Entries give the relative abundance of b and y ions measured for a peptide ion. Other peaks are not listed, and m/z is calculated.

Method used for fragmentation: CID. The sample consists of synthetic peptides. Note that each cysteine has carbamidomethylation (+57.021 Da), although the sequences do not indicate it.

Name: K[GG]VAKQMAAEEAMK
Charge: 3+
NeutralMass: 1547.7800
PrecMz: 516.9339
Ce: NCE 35
mz: [147.113,175.099,271.176,278.153,304.141,335.206,339.660,342.214,349.190,375.179,400.726,413.251,436.245,440.699,471.763,478.233,504.728,536.284,541.346,568.776,600.806,604.294,607.276,636.324,653.828,669.404,678.313,701.844,749.350,800.445,871.482,880.390,942.519,1008.449]
rel: [2,4,3,3,3,9,6,21,9,6,35,17,74,8,44,25,59,9,15,7,9,58,35,34,8,19,100,27,62,8,3,15,2,2]
ion: ["y1+","y3++","b4++","y2+","y5++","b5++","y6++","b2+","y3+","y7++","b6++","b3+","b7++","y8++","b8++","y4+","y9++","b9++","b4+","y10++","b10++","y11++","y5+","b11++","y12++","b5+","y6+","b12++","y7+","b6+","b7+","y8+","b8+","y9+"]

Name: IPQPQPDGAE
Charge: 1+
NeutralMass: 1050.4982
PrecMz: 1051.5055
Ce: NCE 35
mz: [339.203,488.199,564.314,616.257,661.367,713.310,776.394,833.415,841.369,904.452,938.421]
rel: [4,52,29,2,2,100,39,4,9,31,23]
ion: ["b3+","y5+","b5+","y6+","b6+","y7+","b7+","b8+","y8+","b9+","y9+"]

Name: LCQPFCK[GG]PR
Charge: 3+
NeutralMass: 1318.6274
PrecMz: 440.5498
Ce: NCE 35
mz: [175.119,257.658,272.172,274.122,337.674,402.181,411.208,459.734,499.233,514.310,523.764,524.739,573.265,603.779,646.302,674.340,806.332,821.409,918.461]
rel: [11,14,100,23,28,52,15,60,28,62,43,38,4,84,15,55,7,1,5]
ion: ["y1+","y3++","y2+","b2+","y4++","b3+","y5++","y6++","b4+","y3+","y7++","b7++","b8++","y8++","b5+","y4+","b6+","y5+","y6+"]

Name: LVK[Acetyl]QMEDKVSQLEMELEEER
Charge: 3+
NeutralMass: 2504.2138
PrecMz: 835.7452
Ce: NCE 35
mz: [304.162,321.686,383.265,386.207,433.204,443.721,468.211,507.768,511.324,557.302,562.247,589.274,642.364,653.303,664.848,675.331,696.819,721.390,746.353,771.407,785.911,804.373,810.401,851.431,867.914,886.434,915.952,932.436,935.414,972.494,997.956,1014.529,1037.016,1061.985,1064.456,1101.537,1113.597,1147.038,1166.058,1177.541,1196.572,1200.629,1305.599,1328.688,1392.631,1441.772,1491.700,1570.815]
rel: [13,1,16,2,38,2,7,7,6,11,64,5,16,15,33,62,13,69,10,36,93,87,24,17,3,16,100,18,76,55,11,22,73,14,77,35,30,17,19,27,2,10,7,14,10,7,2,2]
ion: ["y2+","b5++","b3+","b6++","y3+","b7++","y7++","b8++","b4+","b9++","y4+","y9++","b5+","y10++","b11++","y5+","y11++","b12++","y12++","b6+","b13++","y6+","y13++","b14++","y14++","b7+","b15++","y15++","y7+","b16++","y16++","b8+","b17++","y17++","y8+","b18++","b9+","y18++","b19++","y9+","y19++","b10+","y10+","b11+","y11+","b12+","y12+","b13+"]

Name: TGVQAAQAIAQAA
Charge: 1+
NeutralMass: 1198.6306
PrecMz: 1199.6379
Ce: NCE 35
mz: [528.278,656.336,672.367,727.373,743.405,840.457,911.495,942.500,1039.553,1110.590]
rel: [2,4,2,12,1,34,30,1,40,100]
ion: ["b6+","b7+","y7+","b8+","y8+","b9+","b10+","y10+","b11+","b12+"]